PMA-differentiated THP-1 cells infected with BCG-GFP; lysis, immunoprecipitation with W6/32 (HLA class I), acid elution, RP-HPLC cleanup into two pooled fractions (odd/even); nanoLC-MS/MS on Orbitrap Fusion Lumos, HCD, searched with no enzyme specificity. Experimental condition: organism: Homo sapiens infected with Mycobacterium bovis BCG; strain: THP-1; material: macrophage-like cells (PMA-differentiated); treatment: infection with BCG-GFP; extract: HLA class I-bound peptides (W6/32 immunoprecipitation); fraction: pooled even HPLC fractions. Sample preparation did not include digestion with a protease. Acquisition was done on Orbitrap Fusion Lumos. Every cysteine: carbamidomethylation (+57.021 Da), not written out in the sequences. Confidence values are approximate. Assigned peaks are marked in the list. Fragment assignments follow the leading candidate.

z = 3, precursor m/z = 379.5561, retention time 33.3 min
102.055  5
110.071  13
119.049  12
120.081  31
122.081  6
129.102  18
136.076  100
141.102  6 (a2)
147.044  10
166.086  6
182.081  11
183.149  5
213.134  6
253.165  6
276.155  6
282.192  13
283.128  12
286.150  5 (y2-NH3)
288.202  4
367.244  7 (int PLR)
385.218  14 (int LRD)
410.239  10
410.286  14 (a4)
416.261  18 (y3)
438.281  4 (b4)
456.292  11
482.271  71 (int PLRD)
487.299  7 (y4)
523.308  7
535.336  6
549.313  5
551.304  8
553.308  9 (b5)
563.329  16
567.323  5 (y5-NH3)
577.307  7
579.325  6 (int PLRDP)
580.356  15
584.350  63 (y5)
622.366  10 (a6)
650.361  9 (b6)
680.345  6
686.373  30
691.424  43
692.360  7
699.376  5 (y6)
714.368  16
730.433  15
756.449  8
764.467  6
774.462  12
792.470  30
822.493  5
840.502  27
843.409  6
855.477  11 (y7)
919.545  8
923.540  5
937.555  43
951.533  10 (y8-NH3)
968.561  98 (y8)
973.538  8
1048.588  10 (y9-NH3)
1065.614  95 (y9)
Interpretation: APLRDPALRQ [almost certain, 99%]
Precursor mass error: +0.2 ppm | Share of listed intensity explained: 43% | Source protein: Progranulin (GRN, P28799) | Residues: 582-591